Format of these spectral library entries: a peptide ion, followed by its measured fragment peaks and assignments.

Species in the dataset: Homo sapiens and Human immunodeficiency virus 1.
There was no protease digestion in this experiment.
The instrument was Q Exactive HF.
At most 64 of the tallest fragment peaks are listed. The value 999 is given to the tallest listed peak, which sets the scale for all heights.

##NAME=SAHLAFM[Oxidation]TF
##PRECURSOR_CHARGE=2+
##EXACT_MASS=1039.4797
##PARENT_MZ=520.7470
m/e | Rel. Int. | assignment
72.081 | 441 | 
74.060 | 218 | imm T
84.081 | 140 | 
86.096 | 673 | imm L/I
110.071 | 207 | imm H
120.081 | 999 | imm F
129.102 | 142 | 
131.082 | 59 | a2
136.076 | 56 | 
159.077 | 45 | b2
166.086 | 639 | y1
169.134 | 38 | 
185.165 | 299 | 
197.129 | 70 | 
201.124 | 167 | 
213.160 | 64 | 
221.128 | 57 | 
229.119 | 79 | 
233.165 | 326 | 
249.123 | 168 | y2-H2O
251.150 | 71 | internal HL
261.160 | 80 | 
263.139 | 64 | 
267.134 | 450 | y2
278.125 | 92 | b3-H2O
296.136 | 362 | b3
322.187 | 47 | internal AHL
332.161 | 130 | 
344.146 | 74 | 
362.207 | 79 | 
381.224 | 52 | a4
396.159 | 112 | y3-H2O
409.220 | 229 | b4
416.233 | 91 | 
469.256 | 45 | internal HLAF
479.743 | 130 | 
480.258 | 306 | b5
497.173 | 38 | 
599.331 | 113 | a6
609.314 | 51 | b6-H2O
627.325 | 416 | b6
663.350 | 38 | 
682.367 | 71 | 
710.362 | 234 | b7-CH4SO
756.350 | 43 | b7-H2O
765.403 | 43 | 
774.361 | 164 | b7
783.415 | 58 | 
793.400 | 66 | 
800.409 | 289 | 
811.410 | 59 | b8-CH4SO
818.399 | 46 | 
829.403 | 43 | 
857.398 | 86 | b8-H2O
864.408 | 92 | y7-H2O
875.408 | 48 | b8
912.472 | 54 | 
976.469 | 70 | 
1006.530 | 95 | 
1022.476 | 81 | 
1121.559 | 63 | 
1234.642 | 144 | 
1349.669 | 249 | 
1462.754 | 72 | 
How sure: almost certain

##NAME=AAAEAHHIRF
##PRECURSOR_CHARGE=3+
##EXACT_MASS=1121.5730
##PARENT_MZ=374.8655
m/e | Rel. Int. | assignment
79.021 | 15 | 
84.081 | 175 | 
86.097 | 159 | imm L/I
102.055 | 22 | imm E
104.071 | 29 | 
110.071 | 129 | imm H
115.087 | 296 | a2
116.071 | 28 | 
120.081 | 74 | imm F
129.102 | 99 | 
136.076 | 299 | 
143.081 | 158 | b2
165.054 | 119 | 
166.086 | 27 | y1
173.092 | 34 | 
181.108 | 16 | 
182.081 | 202 | 
201.087 | 42 | 
202.979 | 20 | 
209.103 | 44 | 
243.155 | 18 | 
272.124 | 22 | internal AAE
279.134 | 120 | 
294.955 | 22 | 
296.951 | 41 | 
308.669 | 30 | 
311.146 | 18 | 
322.187 | 47 | y2
365.211 | 33 | 
365.703 | 49 | 
381.188 | 24 | 
409.183 | 26 | internal AEAH
413.738 | 24 | 
435.271 | 63 | y3
506.247 | 39 | 
572.330 | 232 | y4
617.314 | 68 | 
619.331 | 56 | 
634.341 | 141 | 
702.404 | 34 | 
709.388 | 169 | y5
716.383 | 54 | 
719.429 | 134 | 
729.414 | 14 | 
731.394 | 364 | 
745.390 | 26 | 
747.425 | 999 | 
780.426 | 156 | y6
815.426 | 33 | 
816.483 | 73 | 
828.447 | 113 | 
833.436 | 68 | 
844.477 | 604 | 
886.464 | 19 | 
891.458 | 69 | y7-H2O
904.474 | 34 | 
909.466 | 55 | y7
913.535 | 34 | 
919.510 | 41 | 
923.566 | 16 | 
941.530 | 113 | 
980.505 | 315 | y8
1018.579 | 97 | 
1051.543 | 150 | y9
How sure: almost certain

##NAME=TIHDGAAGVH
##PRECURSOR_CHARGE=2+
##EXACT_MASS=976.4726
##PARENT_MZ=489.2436
m/e | Rel. Int. | assignment
70.065 | 187 | 
72.081 | 155 | imm V
74.060 | 42 | a1
84.045 | 22 | 
84.081 | 731 | 
86.097 | 91 | imm L/I
101.071 | 51 | 
102.055 | 19 | 
104.071 | 53 | 
110.072 | 668 | imm H
115.087 | 29 | 
122.081 | 49 | 
129.102 | 739 | 
140.118 | 24 | 
147.113 | 19 | 
156.077 | 999 | y1
161.002 | 37 | 
171.113 | 19 | 
173.129 | 80 | 
182.081 | 22 | 
185.173 | 51 | 
187.108 | 24 | 
187.144 | 509 | a2
200.140 | 53 | 
202.108 | 35 | 
215.139 | 53 | b2
215.440 | 21 | 
226.155 | 108 | 
253.093 | 154 | internal HD
255.145 | 48 | y2
257.198 | 25 | 
279.146 | 24 | 
285.228 | 51 | 
290.162 | 30 | 
312.167 | 36 | y3
314.993 | 49 | 
316.988 | 87 | 
334.188 | 36 | b3-H2O
352.198 | 109 | b3
367.332 | 61 | 
368.206 | 38 | 
372.152 | 27 | 
374.972 | 19 | 
383.204 | 43 | y4
410.975 | 18 | 
425.288 | 18 | 
452.189 | 19 | 
467.226 | 25 | b4
471.220 | 32 | 
472.278 | 40 | 
509.210 | 44 | 
511.263 | 158 | y6
511.300 | 33 | 
524.249 | 18 | b5
580.285 | 93 | 
590.268 | 26 | 
608.279 | 156 | y7-H2O
626.290 | 196 | y7
666.319 | 22 | b7
723.342 | 56 | b8
763.349 | 614 | y8
779.407 | 19 | 
822.411 | 64 | b9
878.495 | 53 | 
How sure: almost certain

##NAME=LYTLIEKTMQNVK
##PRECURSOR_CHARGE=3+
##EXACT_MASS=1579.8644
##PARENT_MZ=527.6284
m/e | Rel. Int. | assignment
119.049 | 49 | 
120.081 | 317 | 
129.102 | 426 | y1-H2O
136.076 | 921 | imm Y
145.097 | 165 | 
147.113 | 62 | y1
157.134 | 182 | 
165.055 | 369 | 
166.086 | 115 | 
173.092 | 132 | 
182.081 | 791 | 
185.128 | 164 | 
185.165 | 71 | 
187.144 | 150 | 
199.108 | 40 | 
201.124 | 44 | 
215.139 | 160 | 
240.134 | 49 | 
249.160 | 399 | a2
276.171 | 49 | 
277.155 | 89 | b2
281.150 | 304 | 
360.191 | 83 | b3-H2O
374.171 | 112 | 
400.255 | 63 | 
461.203 | 133 | 
473.239 | 95 | 
485.260 | 40 | 
560.271 | 111 | 
571.287 | 64 | 
585.303 | 43 | 
589.298 | 183 | 
616.381 | 51 | 
619.323 | 65 | y5
644.377 | 53 | 
654.314 | 45 | 
660.334 | 96 | 
661.385 | 45 | 
670.355 | 53 | 
688.329 | 60 | 
688.366 | 202 | 
690.382 | 110 | 
720.370 | 183 | y6
745.423 | 59 | 
755.408 | 242 | 
759.403 | 138 | 
773.418 | 999 | 
818.394 | 49 | 
827.464 | 45 | 
844.490 | 74 | 
848.465 | 182 | y7
854.475 | 73 | 
869.439 | 263 | 
872.487 | 326 | 
884.450 | 82 | 
940.476 | 196 | 
959.497 | 60 | y8-H2O
977.508 | 241 | y8
1090.592 | 272 | y9
1203.674 | 104 | y10
1304.723 | 398 | y11
1314.703 | 43 | 
1449.776 | 106 | y12-H2O
1467.786 | 143 | y12
How sure: almost certain